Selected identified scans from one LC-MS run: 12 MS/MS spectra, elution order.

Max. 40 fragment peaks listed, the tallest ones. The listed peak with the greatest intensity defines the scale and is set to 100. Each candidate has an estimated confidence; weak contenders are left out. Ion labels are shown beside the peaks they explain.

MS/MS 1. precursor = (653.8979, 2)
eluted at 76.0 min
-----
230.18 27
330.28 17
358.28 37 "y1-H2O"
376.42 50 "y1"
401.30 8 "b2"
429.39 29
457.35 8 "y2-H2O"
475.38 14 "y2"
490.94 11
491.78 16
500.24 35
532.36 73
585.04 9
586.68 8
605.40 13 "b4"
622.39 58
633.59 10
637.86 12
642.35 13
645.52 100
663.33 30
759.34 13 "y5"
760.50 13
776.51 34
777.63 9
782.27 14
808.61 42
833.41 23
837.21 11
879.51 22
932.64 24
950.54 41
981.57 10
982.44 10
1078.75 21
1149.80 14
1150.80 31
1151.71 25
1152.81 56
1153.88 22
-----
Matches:
1. (tmt)-GNFGQVVK(tmt)	90%

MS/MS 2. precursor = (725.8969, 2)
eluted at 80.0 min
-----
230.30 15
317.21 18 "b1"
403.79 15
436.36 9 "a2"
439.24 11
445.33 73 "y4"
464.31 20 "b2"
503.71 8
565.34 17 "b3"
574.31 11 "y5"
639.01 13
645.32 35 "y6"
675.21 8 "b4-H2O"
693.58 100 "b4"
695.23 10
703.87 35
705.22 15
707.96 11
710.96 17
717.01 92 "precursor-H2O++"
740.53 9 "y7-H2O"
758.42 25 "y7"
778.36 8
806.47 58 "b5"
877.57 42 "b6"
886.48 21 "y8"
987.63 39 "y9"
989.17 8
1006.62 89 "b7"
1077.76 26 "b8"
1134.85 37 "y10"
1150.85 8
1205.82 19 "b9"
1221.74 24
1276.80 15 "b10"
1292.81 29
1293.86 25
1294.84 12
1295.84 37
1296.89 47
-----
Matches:
1. (tmt)-SFTQIAEAQAR	99%

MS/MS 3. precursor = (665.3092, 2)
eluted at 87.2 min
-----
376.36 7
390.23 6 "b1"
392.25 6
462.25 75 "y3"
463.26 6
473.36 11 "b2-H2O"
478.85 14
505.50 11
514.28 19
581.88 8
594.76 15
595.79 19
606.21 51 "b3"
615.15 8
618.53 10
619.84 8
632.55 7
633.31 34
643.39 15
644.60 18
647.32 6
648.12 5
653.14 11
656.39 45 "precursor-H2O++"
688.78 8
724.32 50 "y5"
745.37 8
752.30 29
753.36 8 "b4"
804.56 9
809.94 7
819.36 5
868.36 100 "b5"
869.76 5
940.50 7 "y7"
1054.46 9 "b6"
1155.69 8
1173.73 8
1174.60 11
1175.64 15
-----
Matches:
1. (tmt)-C(cam)TDFDWTR	99%

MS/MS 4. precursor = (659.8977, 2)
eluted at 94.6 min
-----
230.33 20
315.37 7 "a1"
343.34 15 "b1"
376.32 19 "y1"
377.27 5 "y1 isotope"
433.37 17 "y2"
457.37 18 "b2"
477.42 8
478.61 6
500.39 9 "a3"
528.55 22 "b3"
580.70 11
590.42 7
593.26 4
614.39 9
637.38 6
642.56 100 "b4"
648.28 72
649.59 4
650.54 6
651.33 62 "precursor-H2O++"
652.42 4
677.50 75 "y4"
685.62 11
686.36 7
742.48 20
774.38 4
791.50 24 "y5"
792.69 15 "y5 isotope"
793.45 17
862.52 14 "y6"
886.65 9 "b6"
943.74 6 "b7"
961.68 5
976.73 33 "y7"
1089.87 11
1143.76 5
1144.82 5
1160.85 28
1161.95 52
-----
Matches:
1. (tmt)-LNANPFGK(tmt)	99%

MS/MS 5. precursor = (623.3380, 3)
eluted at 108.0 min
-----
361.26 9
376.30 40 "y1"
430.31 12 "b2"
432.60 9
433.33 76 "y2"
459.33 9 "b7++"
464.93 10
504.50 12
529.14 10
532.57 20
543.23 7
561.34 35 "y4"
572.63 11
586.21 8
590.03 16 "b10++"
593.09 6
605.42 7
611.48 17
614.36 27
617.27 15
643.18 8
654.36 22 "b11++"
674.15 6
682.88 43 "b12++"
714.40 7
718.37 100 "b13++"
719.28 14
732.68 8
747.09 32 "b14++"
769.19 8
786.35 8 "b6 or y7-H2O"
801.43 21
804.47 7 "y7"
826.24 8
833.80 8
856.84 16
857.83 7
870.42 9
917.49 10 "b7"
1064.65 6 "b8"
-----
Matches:
1. (tmt)-AEVSVAMFGGEGAGK(tmt)	99%

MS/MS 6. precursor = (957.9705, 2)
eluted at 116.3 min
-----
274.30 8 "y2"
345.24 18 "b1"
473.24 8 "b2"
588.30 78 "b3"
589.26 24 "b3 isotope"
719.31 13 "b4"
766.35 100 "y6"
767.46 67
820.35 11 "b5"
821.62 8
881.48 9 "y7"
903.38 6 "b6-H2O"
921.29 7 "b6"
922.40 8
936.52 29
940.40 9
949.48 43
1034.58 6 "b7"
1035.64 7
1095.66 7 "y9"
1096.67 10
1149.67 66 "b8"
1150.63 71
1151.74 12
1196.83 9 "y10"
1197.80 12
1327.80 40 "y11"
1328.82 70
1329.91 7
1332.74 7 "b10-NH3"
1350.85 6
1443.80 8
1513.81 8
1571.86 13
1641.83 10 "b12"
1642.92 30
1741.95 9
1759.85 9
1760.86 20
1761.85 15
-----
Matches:
1. (tmt)-DQDMTTLDSLYEVR	99%

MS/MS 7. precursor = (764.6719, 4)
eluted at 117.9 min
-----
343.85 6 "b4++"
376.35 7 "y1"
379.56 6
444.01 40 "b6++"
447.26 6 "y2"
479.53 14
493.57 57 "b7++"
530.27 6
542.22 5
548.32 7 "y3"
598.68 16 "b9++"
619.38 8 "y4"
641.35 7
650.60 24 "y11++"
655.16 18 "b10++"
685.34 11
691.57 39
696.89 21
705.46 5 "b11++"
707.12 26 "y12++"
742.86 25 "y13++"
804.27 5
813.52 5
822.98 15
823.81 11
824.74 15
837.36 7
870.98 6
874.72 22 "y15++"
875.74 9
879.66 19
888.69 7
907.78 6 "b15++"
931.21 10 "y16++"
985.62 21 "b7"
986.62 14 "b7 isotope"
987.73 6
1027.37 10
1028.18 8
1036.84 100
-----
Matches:
1. (tmt)-YHVGAEVPLLTYAIGDGNHSLATAK(tmt)	99%

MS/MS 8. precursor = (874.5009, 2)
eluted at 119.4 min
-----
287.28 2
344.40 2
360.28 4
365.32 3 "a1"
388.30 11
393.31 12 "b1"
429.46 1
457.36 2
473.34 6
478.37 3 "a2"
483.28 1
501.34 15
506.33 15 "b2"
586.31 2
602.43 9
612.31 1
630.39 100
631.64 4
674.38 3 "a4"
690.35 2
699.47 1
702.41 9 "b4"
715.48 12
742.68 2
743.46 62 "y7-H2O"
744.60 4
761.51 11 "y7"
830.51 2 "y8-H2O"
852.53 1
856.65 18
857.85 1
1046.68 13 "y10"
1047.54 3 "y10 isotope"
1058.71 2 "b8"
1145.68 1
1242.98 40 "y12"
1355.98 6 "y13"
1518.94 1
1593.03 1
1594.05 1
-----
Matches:
1. (tmt)-YLPVPTSAPAALYR	90%

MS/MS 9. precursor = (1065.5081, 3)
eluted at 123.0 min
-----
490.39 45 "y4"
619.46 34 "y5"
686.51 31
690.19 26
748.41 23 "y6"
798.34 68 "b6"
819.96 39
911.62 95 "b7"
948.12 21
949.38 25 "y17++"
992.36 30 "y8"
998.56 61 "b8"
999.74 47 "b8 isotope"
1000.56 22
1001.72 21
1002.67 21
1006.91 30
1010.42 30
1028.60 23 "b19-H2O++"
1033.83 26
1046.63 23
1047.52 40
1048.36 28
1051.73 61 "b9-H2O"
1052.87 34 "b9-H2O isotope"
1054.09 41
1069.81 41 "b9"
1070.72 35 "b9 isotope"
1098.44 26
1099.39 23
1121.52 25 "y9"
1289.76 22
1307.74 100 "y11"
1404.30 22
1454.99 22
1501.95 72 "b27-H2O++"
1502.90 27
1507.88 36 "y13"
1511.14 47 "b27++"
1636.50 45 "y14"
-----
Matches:
1. (tmt)-APSSILLSAPMSSSEAEGEEDEEETTIR	90%

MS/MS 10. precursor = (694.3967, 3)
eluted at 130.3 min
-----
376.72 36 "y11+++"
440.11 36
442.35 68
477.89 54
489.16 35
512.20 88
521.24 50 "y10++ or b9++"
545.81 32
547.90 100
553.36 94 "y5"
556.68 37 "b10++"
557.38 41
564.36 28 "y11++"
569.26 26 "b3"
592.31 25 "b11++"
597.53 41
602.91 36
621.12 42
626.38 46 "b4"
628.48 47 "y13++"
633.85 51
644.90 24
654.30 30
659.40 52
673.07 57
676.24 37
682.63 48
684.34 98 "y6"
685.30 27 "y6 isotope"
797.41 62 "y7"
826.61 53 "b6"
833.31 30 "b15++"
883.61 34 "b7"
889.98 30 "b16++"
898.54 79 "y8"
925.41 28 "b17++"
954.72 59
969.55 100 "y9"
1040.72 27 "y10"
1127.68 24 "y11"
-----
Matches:
1. (tmt)-IILGAEGASAATLMHLAGR	99%

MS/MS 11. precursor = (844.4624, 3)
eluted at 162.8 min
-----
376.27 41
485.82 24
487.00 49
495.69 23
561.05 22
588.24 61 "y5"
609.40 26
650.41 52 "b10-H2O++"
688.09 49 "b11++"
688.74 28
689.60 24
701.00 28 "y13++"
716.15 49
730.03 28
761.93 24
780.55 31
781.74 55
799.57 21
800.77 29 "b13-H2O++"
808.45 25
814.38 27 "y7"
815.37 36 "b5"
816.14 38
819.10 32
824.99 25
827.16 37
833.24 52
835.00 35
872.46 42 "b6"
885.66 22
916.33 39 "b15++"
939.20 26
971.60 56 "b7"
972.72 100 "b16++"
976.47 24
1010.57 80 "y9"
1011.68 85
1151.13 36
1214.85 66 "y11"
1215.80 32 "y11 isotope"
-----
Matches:
1. (tmt)-IC(cam)NVVGVC(cam)SVGFPVLIDQLGR	90%

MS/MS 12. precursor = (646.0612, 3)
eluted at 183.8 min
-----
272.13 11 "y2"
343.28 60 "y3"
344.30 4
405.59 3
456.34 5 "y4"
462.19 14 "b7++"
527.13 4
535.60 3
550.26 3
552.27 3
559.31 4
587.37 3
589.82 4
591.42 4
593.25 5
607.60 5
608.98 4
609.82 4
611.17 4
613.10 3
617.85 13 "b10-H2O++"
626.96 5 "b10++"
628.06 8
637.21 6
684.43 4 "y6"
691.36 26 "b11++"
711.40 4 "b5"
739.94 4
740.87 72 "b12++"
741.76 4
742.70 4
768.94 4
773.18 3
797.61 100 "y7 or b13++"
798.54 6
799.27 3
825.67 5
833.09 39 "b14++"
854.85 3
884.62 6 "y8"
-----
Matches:
1. (tmt)-TPALVVLESLEVLAPR	90%

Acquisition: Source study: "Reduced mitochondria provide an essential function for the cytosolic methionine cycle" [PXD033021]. The material is from Paratrimastix pyriformis. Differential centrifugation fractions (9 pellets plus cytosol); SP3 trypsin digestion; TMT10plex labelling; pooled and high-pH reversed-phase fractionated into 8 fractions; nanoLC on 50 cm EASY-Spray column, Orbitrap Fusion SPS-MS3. The sample: material: cells; tmt channels: differential centrifugation subcellular fractions (LOPIT). Proteins were cut into peptides with trypsin. Fragment spectra were generated by CID and measured on Orbitrap Fusion. Fragment m/z values are accurate only to about 0.5.